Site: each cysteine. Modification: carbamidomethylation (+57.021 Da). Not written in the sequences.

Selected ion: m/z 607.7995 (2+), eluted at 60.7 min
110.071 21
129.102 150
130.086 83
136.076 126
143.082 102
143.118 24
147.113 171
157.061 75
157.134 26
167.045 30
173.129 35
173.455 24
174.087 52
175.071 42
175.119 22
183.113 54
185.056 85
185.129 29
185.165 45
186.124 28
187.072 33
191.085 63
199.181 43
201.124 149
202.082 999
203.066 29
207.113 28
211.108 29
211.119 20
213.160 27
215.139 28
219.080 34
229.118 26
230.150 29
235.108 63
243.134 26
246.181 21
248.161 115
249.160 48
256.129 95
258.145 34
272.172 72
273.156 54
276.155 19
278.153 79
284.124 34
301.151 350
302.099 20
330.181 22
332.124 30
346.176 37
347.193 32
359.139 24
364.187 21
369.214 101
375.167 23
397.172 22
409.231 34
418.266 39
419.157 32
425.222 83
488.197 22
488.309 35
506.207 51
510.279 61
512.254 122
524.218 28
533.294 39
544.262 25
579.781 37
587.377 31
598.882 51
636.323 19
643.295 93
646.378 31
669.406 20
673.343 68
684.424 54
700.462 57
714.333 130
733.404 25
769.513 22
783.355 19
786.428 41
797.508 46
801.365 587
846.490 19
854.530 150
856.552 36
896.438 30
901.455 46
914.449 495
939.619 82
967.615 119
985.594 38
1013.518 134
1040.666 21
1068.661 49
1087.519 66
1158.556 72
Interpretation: SNVLSAMSFMK [99%]
PTMs: none | Molecular formula: C52H87N13O16S2 | Precursor error: +0.8 ppm | Intensity explained: 58% | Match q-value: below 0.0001 | Measured neutral mass: 1213.584 Da | Order not fixed by the main ion series: S1-N2
Labelled peaks: {"129.102": "y1-H2O+", "130.086": "y1-NH3+", "147.113": "y1+", "173.129": "internal-LS-CO", "174.087": "a2+", "183.113": "internal-LS-H2O", "185.056": "b2-NH3+", "185.165": "internal-VL-CO", "191.085": "internal-MS-CO", "201.124": "internal-LS", "202.082": "b2+", "207.113": "internal-SF-CO", "213.160": "internal-VL", "219.080": "internal-MS", "235.108": "internal-SF", "273.156": "a3+", "278.153": "y2+", "284.124": "b3-NH3+", "301.151": "b3+", "425.222": "y3+", "512.254": "y4+", "643.295": "y5+", "714.333": "y6+", "783.355": "y7-H2O+", "801.365": "y7+", "896.438": "y8-H2O+", "914.449": "y8+", "1013.518": "y9+"}

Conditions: Species in the dataset: Sulfurospirillum multivorans and Sulfurospirillum cavolei NBRC 109482. The digestion used trypsin. The instrument in this experiment was Orbitrap Fusion; ions were fragmented by HCD.